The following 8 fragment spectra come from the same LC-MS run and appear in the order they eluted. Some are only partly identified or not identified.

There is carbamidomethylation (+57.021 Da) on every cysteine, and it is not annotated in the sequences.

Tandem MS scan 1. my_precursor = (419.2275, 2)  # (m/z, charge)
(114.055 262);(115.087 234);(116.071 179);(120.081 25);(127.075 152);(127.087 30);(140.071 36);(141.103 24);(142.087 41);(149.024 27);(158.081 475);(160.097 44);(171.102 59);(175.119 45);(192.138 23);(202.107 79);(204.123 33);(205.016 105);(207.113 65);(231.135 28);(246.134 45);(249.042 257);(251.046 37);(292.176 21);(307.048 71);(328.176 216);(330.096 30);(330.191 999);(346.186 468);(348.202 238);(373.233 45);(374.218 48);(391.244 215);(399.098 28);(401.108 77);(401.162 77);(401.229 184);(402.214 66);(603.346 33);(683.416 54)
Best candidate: SFVETVR
Match probability: 90%
Chemical formula: C37H60N10O12; Calculated monoisotopic mass: 836.4392 Da; Mass error: +1.5 ppm; Matched intensity: 3%; Neutral mass: 836.440 Da; Order not fixed by the main ion series: S1-F2, V3-V6
Annotated peaks: 120.08: imm F, 175.12: y1, 207.11: a2, 603.35: y5

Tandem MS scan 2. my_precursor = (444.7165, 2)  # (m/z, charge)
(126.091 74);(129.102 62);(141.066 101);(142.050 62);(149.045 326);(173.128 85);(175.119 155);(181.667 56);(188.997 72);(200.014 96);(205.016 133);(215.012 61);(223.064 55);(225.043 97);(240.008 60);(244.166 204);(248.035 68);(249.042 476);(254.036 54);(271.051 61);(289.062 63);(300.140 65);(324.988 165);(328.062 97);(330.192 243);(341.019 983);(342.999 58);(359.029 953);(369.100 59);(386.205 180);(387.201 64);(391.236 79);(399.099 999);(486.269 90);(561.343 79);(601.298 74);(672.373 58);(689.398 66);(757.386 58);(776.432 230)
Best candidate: MGVDVPDR
Match probability: 90%
Chemical formula: C36H61N11O13S; Calculated monoisotopic mass: 887.4171 Da; Mass error: +1.5 ppm; Matched intensity: 6%; Neutral mass: 887.418 Da; Order not fixed by the main ion series: G2-V3, P6-D7
Annotated peaks: 175.12: y1, 387.20: y3, 486.27: y4, 601.30: y5, 757.39: y7

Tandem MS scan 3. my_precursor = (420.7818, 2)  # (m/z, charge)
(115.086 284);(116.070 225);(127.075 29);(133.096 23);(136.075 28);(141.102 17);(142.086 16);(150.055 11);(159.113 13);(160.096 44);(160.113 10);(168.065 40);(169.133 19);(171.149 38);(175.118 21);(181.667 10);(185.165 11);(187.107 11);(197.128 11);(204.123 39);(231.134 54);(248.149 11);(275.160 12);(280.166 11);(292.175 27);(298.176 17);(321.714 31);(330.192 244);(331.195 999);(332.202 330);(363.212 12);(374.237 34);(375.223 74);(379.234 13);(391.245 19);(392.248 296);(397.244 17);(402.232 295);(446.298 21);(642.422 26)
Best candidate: VVPVTVVK
Match probability: 90%
Chemical formula: C40H73N9O10; Calculated monoisotopic mass: 839.5480 Da; Mass error: +1.2 ppm; Matched intensity: 3%; Neutral mass: 839.549 Da; Order not fixed by the main ion series: P3-V4, T5-K8
Annotated peaks: 171.15: a2, 321.71: y6++, 446.30: y4, 642.42: y6

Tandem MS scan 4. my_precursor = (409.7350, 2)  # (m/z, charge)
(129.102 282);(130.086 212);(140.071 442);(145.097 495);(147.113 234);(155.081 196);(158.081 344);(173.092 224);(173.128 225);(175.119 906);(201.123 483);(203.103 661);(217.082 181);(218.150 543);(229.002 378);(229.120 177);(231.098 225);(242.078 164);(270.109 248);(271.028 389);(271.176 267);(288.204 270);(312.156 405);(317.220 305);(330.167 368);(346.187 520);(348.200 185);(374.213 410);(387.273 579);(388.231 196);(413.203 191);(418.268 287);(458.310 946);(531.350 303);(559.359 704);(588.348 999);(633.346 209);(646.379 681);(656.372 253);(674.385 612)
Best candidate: ATDLTVAK
Match probability: 99%
Chemical formula: C35H63N9O13; Calculated monoisotopic mass: 817.4545 Da; Mass error: +1.1 ppm; Matched intensity: 36%; Neutral mass: 817.455 Da; Order not fixed by the main ion series: none
Annotated peaks: 129.10: y1-H2O, 130.09: y1-NH3, 145.10: a2, 147.11: y1, 155.08: b2-H2O, 173.09: b2, 201.12: y2-NH3, 218.15: y2, 270.11: b3-H2O, 312.16: int. TDL-H2O, 317.22: y3, 330.17: int. TDL, 374.21: y7++, 418.27: y4, 531.35: y5, 646.38: y6

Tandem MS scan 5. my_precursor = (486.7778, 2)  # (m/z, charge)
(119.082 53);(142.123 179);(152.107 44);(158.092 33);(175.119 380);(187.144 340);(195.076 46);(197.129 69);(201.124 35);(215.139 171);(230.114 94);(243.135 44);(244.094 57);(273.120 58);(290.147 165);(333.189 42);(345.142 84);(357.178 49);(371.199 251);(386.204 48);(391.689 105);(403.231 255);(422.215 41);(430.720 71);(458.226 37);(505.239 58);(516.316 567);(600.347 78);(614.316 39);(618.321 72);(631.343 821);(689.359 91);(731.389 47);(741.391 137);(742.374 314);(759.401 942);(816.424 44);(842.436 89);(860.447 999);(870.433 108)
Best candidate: VAIALGDSAR
Match probability: 90%
Chemical formula: C41H73N13O14; Calculated monoisotopic mass: 971.5400 Da; Mass error: +1.1 ppm; Matched intensity: 9%; Neutral mass: 971.541 Da; Order not fixed by the main ion series: V1-I3, G6-D7, S8-A9
Annotated peaks: 158.09: y1-NH3, 175.12: y1, 333.19: y3, 505.24: y5, 618.32: y6, 689.36: y7
Probably mixed in: ITQDLLDR [z=2] - 215.14: b2, 290.15: y2, 403.23: y3, 458.23: b4, 516.32: y4, 631.34: y5, 759.40: y6, 860.45: y7

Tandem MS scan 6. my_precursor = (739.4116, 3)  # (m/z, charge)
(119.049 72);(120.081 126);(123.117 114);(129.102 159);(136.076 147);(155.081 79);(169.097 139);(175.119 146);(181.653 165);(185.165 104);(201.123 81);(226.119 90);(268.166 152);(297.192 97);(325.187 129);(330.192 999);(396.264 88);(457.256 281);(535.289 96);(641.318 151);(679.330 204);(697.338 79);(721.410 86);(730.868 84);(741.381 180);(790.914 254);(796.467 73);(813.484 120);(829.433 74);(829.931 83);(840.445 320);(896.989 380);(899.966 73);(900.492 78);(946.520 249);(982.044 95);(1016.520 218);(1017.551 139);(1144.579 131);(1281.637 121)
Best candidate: VGPAVLVVTVHQGQNEAAALSR
Match probability: 90%
Chemical formula: C96H162N30O30; Calculated monoisotopic mass: 2215.2073 Da; Mass error: +2.6 ppm; Matched intensity: 44%; Neutral mass: 2215.213 Da; Order not fixed by the main ion series: V1-P3, T9-V10, G13-S21
Annotated peaks: 129.10: a2, 175.12: y1, 226.12: int. GPA, 268.17: int. PAV, 297.19: a4, 325.19: b4, 641.32: y12++, 741.38: y14++, 790.91: y15++, 840.45: y16++, 896.99: y17++, 946.52: y18++, 982.04: y19++, 1016.52: y10, 1144.58: y11, 1281.64: y12

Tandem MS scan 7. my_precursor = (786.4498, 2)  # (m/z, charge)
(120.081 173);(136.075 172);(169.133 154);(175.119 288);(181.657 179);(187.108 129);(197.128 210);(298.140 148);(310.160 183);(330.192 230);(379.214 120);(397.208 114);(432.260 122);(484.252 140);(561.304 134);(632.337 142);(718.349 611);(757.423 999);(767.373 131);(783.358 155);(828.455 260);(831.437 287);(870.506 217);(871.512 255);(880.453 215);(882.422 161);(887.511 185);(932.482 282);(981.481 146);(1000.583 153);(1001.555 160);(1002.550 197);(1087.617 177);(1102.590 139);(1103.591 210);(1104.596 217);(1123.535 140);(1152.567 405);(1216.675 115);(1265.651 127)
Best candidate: LAAGTASLAAGTWLLR
Match probability: 90%
Chemical formula: C71H118N20O20; Calculated monoisotopic mass: 1570.8831 Da; Mass error: +1.2 ppm; Matched intensity: 9%; Neutral mass: 1570.885 Da; Order not fixed by the main ion series: L1-A6, A9-L15
Annotated peaks: 175.12: y1, 887.51: y8, 1000.58: y9, 1087.62: y10
Probably mixed in: DVPAAQAVDNILGYTIGNDVSAR [z=3] - 432.26: y4, 718.35: y7, 831.44: y8, 932.48: y9, 1152.57: y11, 1265.65: y12

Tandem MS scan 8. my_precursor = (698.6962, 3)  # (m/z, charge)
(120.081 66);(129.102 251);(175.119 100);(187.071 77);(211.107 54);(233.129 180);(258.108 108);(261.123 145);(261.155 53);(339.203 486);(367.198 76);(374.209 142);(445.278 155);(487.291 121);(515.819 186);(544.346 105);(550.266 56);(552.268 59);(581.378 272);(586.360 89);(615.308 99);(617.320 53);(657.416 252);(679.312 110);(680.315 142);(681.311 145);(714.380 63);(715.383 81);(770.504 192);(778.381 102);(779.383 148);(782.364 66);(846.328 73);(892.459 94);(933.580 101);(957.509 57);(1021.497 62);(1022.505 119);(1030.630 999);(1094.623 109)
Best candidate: FM(ox)PNYLFAPDSTLPVIPR
Match probability: 60%
Runners-up: another sequence or form [40%]
Neutral mass: 2093.067 Da
Annotated peaks: 120.08: imm F, 175.12: y1, 581.38: y5, 782.36: b6, 1094.62: y10
Probably mixed in: ADAVDDEELLELVEM(ox)EVR [z=3] - 187.07: b2, 258.11: b3, 550.27: y4, 679.31: y5, 778.38: y6

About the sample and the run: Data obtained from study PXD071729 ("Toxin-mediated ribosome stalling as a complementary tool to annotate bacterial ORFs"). Source species: Mycobacterium tuberculosis H37Rv. Protein cleavage by trypsin. The mass spectrometer used for acquisition was Orbitrap Eclipse.